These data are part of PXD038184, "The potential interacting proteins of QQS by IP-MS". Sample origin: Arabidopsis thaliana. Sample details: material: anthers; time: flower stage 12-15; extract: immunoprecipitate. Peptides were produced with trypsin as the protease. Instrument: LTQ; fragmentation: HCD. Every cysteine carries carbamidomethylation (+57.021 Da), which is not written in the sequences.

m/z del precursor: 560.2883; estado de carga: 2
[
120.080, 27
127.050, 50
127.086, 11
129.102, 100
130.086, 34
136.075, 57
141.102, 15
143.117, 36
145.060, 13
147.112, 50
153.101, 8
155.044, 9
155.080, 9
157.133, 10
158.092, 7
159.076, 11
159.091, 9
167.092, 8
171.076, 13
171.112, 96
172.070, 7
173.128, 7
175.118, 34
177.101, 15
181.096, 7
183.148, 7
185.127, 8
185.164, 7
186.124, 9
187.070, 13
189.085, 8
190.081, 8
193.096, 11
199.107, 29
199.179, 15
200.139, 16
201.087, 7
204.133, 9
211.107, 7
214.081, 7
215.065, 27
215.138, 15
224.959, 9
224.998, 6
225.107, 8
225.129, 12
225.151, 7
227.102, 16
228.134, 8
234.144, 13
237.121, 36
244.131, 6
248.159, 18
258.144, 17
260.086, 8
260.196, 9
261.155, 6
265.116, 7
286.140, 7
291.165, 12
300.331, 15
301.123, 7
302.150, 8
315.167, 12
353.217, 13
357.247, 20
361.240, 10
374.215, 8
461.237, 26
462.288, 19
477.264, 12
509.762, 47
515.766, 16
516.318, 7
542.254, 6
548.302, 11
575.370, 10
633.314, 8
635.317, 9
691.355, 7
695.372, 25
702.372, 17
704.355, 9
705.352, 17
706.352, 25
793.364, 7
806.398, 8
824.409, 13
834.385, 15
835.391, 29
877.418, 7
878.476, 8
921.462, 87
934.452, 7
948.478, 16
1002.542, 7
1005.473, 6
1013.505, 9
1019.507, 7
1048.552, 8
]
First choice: TPPEFASVGSK 99%
Modifications: none
Molecular formula: C50H78N12O17
Intensity explained: 38%
Backbone bonds with an ion: 9 of 10
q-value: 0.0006
Observed mass: 1118.562 Da
Stretches of unproven order: S7-V8
Fragment ions: 147.112: y1, 234.144: y2, 291.165: y3, 477.264: y5, 548.302: y6, 695.372: y7, 824.409: y8, 921.462: y9, 461.237: y9^2+, 509.762: y10^2+, 199.107: b2, 129.102: y1-H2O, 130.086: y1-NH3, 806.398: y8-H2O, 181.096: b2-H2O, 171.112: a2, 258.144: int. ASV, 315.167: int. ASVG, 542.254: int. PPEFA, 120.080: immonium F